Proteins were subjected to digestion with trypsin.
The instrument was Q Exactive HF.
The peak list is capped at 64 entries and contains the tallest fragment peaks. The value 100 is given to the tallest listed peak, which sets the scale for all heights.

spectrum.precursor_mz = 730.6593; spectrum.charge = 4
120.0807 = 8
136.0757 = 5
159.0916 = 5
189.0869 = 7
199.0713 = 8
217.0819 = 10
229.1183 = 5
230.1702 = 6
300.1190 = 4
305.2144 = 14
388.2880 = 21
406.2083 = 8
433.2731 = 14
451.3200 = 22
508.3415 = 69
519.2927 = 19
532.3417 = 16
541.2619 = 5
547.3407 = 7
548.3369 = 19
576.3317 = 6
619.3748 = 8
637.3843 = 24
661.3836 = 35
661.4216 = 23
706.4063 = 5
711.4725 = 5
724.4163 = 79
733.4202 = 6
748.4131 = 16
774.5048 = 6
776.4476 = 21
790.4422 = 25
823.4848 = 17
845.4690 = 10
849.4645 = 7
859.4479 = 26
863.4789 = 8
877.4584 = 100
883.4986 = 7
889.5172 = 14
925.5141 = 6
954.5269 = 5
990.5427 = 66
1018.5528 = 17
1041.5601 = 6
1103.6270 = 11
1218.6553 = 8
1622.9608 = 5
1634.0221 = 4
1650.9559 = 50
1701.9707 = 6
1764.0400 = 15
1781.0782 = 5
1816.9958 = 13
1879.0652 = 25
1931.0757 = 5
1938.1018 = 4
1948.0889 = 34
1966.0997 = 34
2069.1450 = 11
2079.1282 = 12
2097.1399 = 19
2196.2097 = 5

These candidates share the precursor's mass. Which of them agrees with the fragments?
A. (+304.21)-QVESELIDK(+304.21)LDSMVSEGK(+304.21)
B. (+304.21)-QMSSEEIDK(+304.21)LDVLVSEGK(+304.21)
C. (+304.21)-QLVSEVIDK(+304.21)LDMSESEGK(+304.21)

A.

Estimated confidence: secure, 99%
Annotation:
- 189.0869: internal-ES-CO
- 199.0713: internal-ES-H2O
- 217.0819: internal-ES
- 229.1183: internal-VE
- 305.2144: tag ion
- 433.2731: b1
- 451.3200: y1
- 508.3415: y2
- 532.3417: b2
- 548.3369: internal-DK(+304.21)
- 619.3748: y3-H2O
- 637.3843: y3
- 661.3836: b3
- 661.4216: internal-IDK(+304.21)
- 706.4063: y4-H2O
- 724.4163: y4
- 748.4131: b4
- 774.5048: internal-LIDK(+304.21)
- 776.4476: internal-DK(+304.21)LD
- 823.4848: y5
- 849.4645: a5
- 859.4479: b5-H2O
- 877.4584: b5
- 954.5269: y6
- 990.5427: b6
- 1041.5601: y7
- 1103.6270: b7
- 1218.6553: b8
- 1622.9608: a9
- 1650.9559: b9
- 1701.9707: y10
- 1764.0400: b10
- 1816.9958: y11
- 1879.0652: b11
- 1938.1018: a12
- 1948.0889: b12-H2O
- 1966.0997: b12
- 2069.1450: a13
- 2079.1282: b13-H2O
- 2097.1399: b13
- 2196.2097: b14